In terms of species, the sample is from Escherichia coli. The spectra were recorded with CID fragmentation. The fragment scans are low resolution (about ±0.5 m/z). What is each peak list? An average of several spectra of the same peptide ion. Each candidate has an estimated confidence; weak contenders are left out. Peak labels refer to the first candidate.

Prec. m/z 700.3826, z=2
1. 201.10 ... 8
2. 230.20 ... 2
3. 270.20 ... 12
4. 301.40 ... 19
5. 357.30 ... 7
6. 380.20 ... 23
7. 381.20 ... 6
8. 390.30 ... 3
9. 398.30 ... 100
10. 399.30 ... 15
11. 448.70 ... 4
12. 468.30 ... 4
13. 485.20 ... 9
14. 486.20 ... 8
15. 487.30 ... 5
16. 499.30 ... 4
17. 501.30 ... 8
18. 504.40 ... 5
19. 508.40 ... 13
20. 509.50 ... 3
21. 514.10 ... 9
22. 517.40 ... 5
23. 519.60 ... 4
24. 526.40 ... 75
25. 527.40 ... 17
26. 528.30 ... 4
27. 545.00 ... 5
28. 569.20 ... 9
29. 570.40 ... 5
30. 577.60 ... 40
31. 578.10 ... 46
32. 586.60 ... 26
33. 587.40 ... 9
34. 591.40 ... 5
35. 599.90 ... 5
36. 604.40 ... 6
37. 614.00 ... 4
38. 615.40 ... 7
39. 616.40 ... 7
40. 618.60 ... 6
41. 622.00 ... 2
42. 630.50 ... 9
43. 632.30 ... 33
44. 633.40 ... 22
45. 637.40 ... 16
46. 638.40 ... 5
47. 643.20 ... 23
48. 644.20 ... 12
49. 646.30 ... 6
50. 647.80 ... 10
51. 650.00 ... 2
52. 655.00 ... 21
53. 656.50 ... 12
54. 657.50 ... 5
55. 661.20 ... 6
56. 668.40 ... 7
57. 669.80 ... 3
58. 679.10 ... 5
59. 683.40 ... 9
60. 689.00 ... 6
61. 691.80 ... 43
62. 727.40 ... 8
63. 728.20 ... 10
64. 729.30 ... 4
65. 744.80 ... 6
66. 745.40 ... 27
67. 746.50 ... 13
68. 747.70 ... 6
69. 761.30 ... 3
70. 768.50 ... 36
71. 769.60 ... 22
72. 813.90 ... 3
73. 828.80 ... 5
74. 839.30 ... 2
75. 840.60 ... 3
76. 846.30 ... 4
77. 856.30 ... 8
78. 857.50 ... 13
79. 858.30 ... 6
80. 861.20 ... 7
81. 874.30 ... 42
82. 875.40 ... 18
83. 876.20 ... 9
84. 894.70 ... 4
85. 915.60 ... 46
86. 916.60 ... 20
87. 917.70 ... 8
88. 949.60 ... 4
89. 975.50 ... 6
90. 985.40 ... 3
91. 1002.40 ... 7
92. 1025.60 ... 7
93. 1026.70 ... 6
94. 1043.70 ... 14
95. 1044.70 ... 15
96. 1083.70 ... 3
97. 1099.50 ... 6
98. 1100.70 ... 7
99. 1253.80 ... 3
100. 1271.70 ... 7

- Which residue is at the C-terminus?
  Lysine, written K.

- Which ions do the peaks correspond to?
  301.40 (y3 +PGK); 398.30 (y4 +P); 526.40 (y5 +K); 768.50 (y7 +IE); 915.60 (y8 +F); 1043.70 (y9 +Q); 586.60 (y10 2+ +Q); 643.20 (y11 2+ +I); 357.30 (b3 +DIQ); 485.20 (b4 +Q); 632.30 (b5 +F); 745.40 (b6 +I); 874.30 (b7 +E); 1253.80 (b11); 380.20 (y4-H2O); 508.40 (y5-H2O); 637.40 (y6-H2O); 1025.60 (y9-H2O); 577.60 (y10-H2O 2+); 468.30 (b4-NH3); 615.40 (b5-NH3); 727.40 (b6-H2O); 857.50 (b7-NH3); 201.10 (a2); 604.40 (a5); 691.80 (precursor-H2O 2+); 399.30 (y4 iso1); 509.50 (y5-H2O iso1); 527.40 (y5 iso1); 746.50 (b6 iso1); 769.60 (y7 iso1); 875.40 (b7 iso1); 916.60 (y8 iso1)

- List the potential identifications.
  {"DIQQFIEKPPGK": "near certain, 99%"}

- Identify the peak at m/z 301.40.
  m/z 301.40 is y3: the last 3 residues (PGK), charge 1+.